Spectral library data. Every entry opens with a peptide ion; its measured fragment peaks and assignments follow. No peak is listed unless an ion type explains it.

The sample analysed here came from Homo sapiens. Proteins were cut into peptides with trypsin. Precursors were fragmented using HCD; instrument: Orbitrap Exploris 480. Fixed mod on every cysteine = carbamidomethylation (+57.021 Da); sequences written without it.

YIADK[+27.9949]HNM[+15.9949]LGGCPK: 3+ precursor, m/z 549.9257
• 171.1126 -- 10 <int(LG)>
• 226.1556 -- 12 <y2-H2O>
• 244.1652 -- 41 <y2>
• 249.1598 -- 100 <a2>
• 277.1537 -- 11 <b2>
• 483.2330 -- 14 <y9-CH4SO++>
• 515.2364 -- 16 <y9++>
• 518.2379 -- 17 <y5>
• 561.2822 -- 10 <y10-CH4SO++>
• 593.2805 -- 17 <y10++>
• 654.3148 -- 31 <y12-CH4SO++>
• 686.3140 -- 46 <y12++>
• 742.8533 -- 10 <y13++>
• 828.4020 -- 12 <y8-CH4SO>
• 892.4021 -- 13 <y8>
• 965.4622 -- 15 <y9-CH4SO>
Probability correct: 90%